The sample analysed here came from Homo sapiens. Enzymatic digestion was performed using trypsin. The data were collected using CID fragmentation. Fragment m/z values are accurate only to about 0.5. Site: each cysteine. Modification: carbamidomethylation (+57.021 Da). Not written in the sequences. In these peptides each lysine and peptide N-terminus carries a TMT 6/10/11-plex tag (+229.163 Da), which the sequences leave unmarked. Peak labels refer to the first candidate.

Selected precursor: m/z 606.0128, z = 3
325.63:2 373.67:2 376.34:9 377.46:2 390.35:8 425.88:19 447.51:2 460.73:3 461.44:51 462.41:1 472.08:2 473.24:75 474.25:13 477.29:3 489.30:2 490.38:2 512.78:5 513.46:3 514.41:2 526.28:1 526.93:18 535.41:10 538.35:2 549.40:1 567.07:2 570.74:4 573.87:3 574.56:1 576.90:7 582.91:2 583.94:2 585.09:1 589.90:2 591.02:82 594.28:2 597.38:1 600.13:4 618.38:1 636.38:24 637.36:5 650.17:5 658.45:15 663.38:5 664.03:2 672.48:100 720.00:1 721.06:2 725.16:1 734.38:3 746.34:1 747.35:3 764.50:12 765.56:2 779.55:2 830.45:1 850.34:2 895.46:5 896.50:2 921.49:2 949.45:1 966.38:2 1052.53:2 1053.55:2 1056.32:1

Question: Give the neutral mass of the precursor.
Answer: Taking the proton mass 1.00728 off the m/z and then multiplying by 3 gives 1815.017 Da.

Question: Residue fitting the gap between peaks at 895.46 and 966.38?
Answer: Gap of 70.92 observed, consistent with residue mass 71.04 for alanine (A).

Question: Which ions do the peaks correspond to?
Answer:
* 376.34 = y1 +K
* 473.24 = y2 +P
* 636.38 = y3 +Y
* 764.50 = y4 +Q
* 895.46 = y5 +M
* 966.38 = y6 +A
* 513.46 = b3 +GIL
* 390.35 = b5^2 +HE
* 425.88 = b6^2 +A
* 461.44 = b7^2 +A
* 526.93 = b8^2 +M
* 591.02 = b9^2 +Q
* 672.48 = b10^2 +Y
* 721.06 = b11^2 +P
* 747.35 = y4-17
* 663.38 = b10-18^2
* 600.13 = precursor-18^3
* 377.46 = y1 13C
* 474.25 = y2 13C
* 637.36 = y3 13C
* 896.50 = y5 13C

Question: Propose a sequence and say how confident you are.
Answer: GILHEAAMQYPK, probability 99%

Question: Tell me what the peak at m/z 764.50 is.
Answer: m/z 764.50 represents y4, namely the last 4 residues (QYPK), charge 1+.

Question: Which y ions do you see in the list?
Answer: y1, y2, y3, y4, y5 and y6.

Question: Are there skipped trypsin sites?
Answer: No missed sites.